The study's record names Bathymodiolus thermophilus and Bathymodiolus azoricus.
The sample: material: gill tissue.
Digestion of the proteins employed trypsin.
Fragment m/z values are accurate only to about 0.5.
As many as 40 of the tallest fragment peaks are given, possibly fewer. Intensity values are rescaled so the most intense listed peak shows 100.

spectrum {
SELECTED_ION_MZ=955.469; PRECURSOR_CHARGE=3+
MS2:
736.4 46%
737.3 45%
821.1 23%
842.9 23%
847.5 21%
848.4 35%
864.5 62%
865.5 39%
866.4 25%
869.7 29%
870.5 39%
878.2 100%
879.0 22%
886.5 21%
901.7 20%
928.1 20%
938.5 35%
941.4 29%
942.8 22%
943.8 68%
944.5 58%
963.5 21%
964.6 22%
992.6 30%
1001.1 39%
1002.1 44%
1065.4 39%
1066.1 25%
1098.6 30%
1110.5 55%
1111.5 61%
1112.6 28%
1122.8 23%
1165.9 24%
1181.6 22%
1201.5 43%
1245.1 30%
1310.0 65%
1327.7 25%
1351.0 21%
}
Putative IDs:
#1 VIGNSGDKVDIELNDNAFVQNSASETK (90%)
Modified residues: none; Elemental formula: C120H194N34O47; Monoisotopic mass: 2863.3836 Da; Bond coverage: 10 of 26; Observed mass: 2863.385 Da
Annotation:
736.4,y7+
847.5,y8-NH3+
864.5,y8+
865.5,y8+ isotope
870.5,b9+
878.2,b17++
963.5,y9+
1001.1,b19++
1065.4,b20++
1098.6,b11+
1110.5,y10+
1111.5,y20++
1165.9,b22++
1181.6,y11+
1201.5,b23++